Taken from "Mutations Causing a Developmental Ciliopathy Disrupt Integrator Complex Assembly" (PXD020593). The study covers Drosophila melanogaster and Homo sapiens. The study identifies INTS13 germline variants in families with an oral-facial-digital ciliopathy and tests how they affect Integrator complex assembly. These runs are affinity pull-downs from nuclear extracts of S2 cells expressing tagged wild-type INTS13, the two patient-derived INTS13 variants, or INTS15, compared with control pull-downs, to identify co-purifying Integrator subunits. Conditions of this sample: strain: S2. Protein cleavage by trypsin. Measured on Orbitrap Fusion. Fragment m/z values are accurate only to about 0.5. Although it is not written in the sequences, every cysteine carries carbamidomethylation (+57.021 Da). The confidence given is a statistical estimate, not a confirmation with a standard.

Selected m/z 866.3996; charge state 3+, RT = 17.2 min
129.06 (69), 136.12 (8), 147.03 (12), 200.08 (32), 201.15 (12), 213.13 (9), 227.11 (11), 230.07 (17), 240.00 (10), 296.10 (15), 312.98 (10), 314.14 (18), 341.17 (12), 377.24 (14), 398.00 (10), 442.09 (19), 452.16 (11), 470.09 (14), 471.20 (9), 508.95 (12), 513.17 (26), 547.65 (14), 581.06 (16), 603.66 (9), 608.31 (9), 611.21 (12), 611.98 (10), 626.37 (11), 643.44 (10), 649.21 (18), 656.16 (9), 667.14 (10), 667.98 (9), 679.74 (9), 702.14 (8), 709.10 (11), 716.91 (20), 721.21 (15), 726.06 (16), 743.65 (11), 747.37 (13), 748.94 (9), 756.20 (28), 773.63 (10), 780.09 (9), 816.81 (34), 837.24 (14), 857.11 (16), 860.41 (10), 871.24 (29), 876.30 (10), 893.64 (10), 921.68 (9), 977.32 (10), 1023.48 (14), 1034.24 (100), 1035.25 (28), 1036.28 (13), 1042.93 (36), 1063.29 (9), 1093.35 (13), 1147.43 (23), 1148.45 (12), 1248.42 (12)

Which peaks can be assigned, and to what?
- y1+ +K, 147.03
- y3+ +TE, 377.24
- y6+ +SYE, 756.20
- y7+ +D, 871.24
- y8+ +Y, 1034.24
- y9+ +L, 1147.43
- y10+ +T, 1248.42
- y17++, 1042.93
- b2+ +AK, 200.08
- b5+ +PSE, 513.17
- b10+, 1093.35
- b11++ +Q, 611.21
- b13++ +QT, 726.06
- b16++ +LYD, 921.68
- y1-H2O+, 129.06
- b13-H2O++, 716.91
- precursor-H2O+++, 860.41
- Imm-Y, 136.12
- y8+ M+1, 1035.25
- y9+ M+1, 1148.45

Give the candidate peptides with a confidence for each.
AKPSEPPEQEQQTLYDSYETEK
Assignment confidence: near certain